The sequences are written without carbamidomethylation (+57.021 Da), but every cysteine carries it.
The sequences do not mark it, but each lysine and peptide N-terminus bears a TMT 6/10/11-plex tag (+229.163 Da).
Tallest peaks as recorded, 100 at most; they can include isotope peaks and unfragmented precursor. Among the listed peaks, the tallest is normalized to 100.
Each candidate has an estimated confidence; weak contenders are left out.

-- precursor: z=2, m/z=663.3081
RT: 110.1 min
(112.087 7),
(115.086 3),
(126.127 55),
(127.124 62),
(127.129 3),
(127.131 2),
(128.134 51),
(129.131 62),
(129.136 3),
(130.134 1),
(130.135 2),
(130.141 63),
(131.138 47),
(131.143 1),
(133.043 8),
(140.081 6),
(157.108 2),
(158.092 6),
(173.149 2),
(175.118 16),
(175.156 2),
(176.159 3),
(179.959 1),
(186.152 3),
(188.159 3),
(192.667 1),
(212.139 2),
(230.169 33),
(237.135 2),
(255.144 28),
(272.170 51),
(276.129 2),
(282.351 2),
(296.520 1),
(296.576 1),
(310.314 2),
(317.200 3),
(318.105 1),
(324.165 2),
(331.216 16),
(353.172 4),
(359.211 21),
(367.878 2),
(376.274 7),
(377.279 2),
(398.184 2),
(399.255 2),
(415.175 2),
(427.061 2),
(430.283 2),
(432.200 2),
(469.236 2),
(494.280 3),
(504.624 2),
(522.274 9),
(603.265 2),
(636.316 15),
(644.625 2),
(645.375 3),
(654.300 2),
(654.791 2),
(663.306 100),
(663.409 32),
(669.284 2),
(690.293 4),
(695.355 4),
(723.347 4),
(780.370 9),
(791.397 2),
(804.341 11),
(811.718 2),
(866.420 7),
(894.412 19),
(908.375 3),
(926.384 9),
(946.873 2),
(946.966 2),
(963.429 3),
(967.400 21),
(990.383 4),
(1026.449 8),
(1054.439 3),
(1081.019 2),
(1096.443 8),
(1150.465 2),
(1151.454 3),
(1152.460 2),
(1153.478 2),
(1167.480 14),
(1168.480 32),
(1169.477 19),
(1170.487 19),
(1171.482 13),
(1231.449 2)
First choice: EYNSGNCPR
Certainty: very high, 99%
Theoretical neutral mass: 1324.6033 Da; Error: -1.2 ppm; Intensity explained: 76%; Bond coverage: 8 of 8; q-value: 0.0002; Protein: Uncharacterized protein (CHLRE_01g040600v5, A0A2K3E7E5); Residues: 1514-1522; Measured neutral mass: 1324.602 Da; Order not fixed by the main ion series: none
Peak identities: 663.306: prec++, 130.141: reporter ion, 129.131: reporter ion, 127.124: reporter ion, 126.127: reporter ion, 272.170: y2+, 128.134: reporter ion, 131.138: reporter ion, 230.169: tag ion, 255.144: y2-NH3+, 359.211: b1+, 967.400: y8+, 894.412: b6+, 175.118: y1+, 331.216: a1+, 636.316: b3+, 804.341: y7+, 780.370: b5+, 522.274: b2+, 133.043: imm. C(cam), 1026.449: a7+, 866.420: a6+, 112.087: imm. R-NH3, 158.092: y1-NH3+, 723.347: b4+, 690.293: y6+, 695.355: a4+, 1054.439: b7+, 129.136: reporter ion, 127.129: reporter ion, 494.280: a2+, 654.791: prec-NH3++, 603.265: y5+, 415.175: y3-NH3+, 654.300: prec-H2O++, 432.200: y3+, 127.131: reporter ion, 157.108: y1-H2O+, 130.135: reporter ion, 131.143: reporter ion, 130.134: reporter ion

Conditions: The sample was obtained from Chlamydomonas reinhardtii. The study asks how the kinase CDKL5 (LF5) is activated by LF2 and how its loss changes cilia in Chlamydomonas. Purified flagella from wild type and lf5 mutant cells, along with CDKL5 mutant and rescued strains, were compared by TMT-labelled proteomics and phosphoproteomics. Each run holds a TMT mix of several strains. Conditions of this sample: method: TMT 6-plex, Q Exactive Plus. The digestion used trypsin. For these spectra the fragmentation method was HCD.